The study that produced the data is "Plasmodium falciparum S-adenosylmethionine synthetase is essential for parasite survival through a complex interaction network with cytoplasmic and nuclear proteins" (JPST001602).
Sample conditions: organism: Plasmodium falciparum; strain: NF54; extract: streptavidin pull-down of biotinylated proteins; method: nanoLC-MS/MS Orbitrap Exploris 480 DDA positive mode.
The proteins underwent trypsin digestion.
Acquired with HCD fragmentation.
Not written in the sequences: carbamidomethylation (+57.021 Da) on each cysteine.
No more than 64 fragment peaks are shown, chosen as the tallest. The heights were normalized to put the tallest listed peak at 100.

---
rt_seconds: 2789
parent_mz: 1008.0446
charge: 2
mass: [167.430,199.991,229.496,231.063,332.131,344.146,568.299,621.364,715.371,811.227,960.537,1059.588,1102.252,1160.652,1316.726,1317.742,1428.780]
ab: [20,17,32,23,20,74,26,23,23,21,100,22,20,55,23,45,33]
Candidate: DDILNQGVTVPEILDFVK
Conf.: 0.90
Other possibilities: none
Modified residues: none
Calculated monoisotopic mass: 2014.0623 Da
Matched intensity: 60%
Bond coverage: 7 of 17
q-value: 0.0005
Precursor neutral mass: 2014.075 Da
Residues the ladder does not order: L4-Q6, G7-V8, P11-I13, L14-K18
Explained peaks:
y8+: 960.537
b3+: 344.146
y10+: 1160.652
int. PEILD: 568.299
b2+: 231.063
y5+: 621.364
y12+: 1316.726
y9+: 1059.588